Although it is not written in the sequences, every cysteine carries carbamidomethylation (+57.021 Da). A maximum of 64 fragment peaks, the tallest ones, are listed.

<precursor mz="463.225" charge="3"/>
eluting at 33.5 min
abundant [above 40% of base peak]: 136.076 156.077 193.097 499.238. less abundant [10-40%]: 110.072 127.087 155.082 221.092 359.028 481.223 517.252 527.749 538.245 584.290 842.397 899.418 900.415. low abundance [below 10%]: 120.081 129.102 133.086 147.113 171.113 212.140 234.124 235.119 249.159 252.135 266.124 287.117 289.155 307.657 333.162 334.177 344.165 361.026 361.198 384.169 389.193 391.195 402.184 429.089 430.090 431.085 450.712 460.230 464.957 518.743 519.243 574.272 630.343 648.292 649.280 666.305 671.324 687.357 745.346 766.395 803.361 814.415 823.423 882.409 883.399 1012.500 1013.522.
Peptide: GYLGPPHQGPPMH
Confidence: 0.99
PTMs: none
Chemical formula: C63H90N18O16S
Theoretical neutral mass: 1386.6503 Da
Share of listed intensity explained: 80%
Bond coverage: 11 of 12
Precursor neutral mass: 1386.653 Da
Peaks accounted for: 110.072 imm(H), 127.087 internal GP-CO, 136.076 imm(Y), 155.082 internal GP, 156.077 y1, 171.113 internal LG, 193.097 a2, 221.092 b2, 235.119 internal PH, 252.135 internal GPP, 266.124 internal HQ, 287.117 y2, 334.177 b3, 384.169 y3, 389.193 internal GPPH, 391.195 b4, 402.184 y7^2, 450.712 y8^2, 460.230 internal PPHQ, 481.223 y4, 499.238 y9^2, 517.252 internal PPHQG, 527.749 y10^2, 538.245 y5, 584.290 y11^2, 649.280 y6-NH3, 666.305 y6, 803.361 y7, 900.415 y8

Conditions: organism=Homo sapiens. Fragmentation was done with HCD.